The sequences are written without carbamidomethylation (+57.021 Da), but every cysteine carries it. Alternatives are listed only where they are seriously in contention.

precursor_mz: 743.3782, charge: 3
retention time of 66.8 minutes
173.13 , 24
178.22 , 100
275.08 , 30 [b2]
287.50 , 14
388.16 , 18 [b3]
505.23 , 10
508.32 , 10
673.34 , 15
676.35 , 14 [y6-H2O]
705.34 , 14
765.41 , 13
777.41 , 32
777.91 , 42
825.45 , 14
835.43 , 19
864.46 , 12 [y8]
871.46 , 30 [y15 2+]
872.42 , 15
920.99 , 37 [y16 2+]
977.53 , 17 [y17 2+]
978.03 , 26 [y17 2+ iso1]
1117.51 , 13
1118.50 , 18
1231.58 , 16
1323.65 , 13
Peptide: NCLVGENHVVK[+114.0429]VADFGLSR (prob. 0.60); else other (prob. 0.40)

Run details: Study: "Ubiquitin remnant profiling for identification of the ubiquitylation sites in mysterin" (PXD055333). The sample comes from Homo sapiens. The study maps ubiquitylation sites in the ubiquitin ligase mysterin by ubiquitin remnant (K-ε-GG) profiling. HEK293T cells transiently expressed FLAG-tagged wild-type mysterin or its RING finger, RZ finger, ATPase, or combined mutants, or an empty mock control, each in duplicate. Conditions of this sample: strain: HEK293T; material: cells; genotype: mysterin RING finger and RZ finger mutant (H4014N/H4509A) overexpression; extract: K-ε-GG ubiquitin remnant peptide enrichment. Proteolysis: trypsin. Setup: Orbitrap Fusion Lumos, HCD.